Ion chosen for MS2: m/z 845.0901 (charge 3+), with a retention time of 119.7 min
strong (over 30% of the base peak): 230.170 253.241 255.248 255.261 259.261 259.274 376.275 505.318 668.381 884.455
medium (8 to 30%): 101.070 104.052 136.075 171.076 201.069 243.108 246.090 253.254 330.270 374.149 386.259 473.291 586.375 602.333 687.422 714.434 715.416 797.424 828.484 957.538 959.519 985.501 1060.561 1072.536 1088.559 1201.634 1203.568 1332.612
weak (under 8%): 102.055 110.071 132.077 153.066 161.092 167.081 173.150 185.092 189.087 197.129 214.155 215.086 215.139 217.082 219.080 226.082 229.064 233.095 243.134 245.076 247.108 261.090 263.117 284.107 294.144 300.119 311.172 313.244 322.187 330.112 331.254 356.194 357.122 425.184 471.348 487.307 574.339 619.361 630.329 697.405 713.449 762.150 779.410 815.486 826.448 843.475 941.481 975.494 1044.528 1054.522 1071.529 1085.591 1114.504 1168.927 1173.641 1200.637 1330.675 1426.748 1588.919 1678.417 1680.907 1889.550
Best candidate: MNQIK(tmt)DEIEMSTSEYEK(tmt)
Assignment confidence: confident
Close rivals: n/a
Modifications: a TMT 6/10/11-plex tag on K5 and a TMT 6/10/11-plex tag on K17 | Chemical formula: C102[13C]8H179N23[15N]2O38S2 | Theoretical neutral mass: 2532.2493 Da | Share of listed intensity explained: 50% | Bond coverage: 13 of 16 | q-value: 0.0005 | Protein match: Chaperonin GroEL (MGAL_10B065034, A0A8B6GSX9) | Location: 369-385 | Neutral mass: 2532.248 Da | Order taken from the database: M1-N2, I4-D6
Marked peaks:
230.170  whole tag
376.275  y1
668.381  y3
505.318  y2
884.455  y5
1072.536  y7
602.333  int. K(tmt)DE
797.424  y4
104.052  imm M
1088.559  b7
374.149  b3
715.416  int. IK(tmt)DE
985.501  y6
246.090  b2
586.375  int. IK(tmt)D
1203.568  y8
101.070  imm Q
1060.561  a7
959.519  b6
1201.634  b8
136.075  imm Y
714.434  int. QIK(tmt)D
1332.612  y9
229.064  b2-NH3
357.122  b3-NH3
1330.675  b9
1071.529  b7-NH3
102.055  imm E
1173.641  a8
487.307  y2-H2O
779.410  y4-H2O
1054.522  y7-H2O
713.449  int. NQIK(tmt)
356.194  int. NQI

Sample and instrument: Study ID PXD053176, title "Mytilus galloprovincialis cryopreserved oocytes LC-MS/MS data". Organism: Mytilus galloprovincialis. Experimental condition: material: oocytes; multiplexed conditions: seawater control, DMSO 1.5 M, ethylene glycol 1.5 M, each cryoprotectant with flash freezing or monitored slow freezing; fraction: 3. Peptides were produced with trypsin as the protease. What were the spectra measured on? LTQ Orbitrap Elite.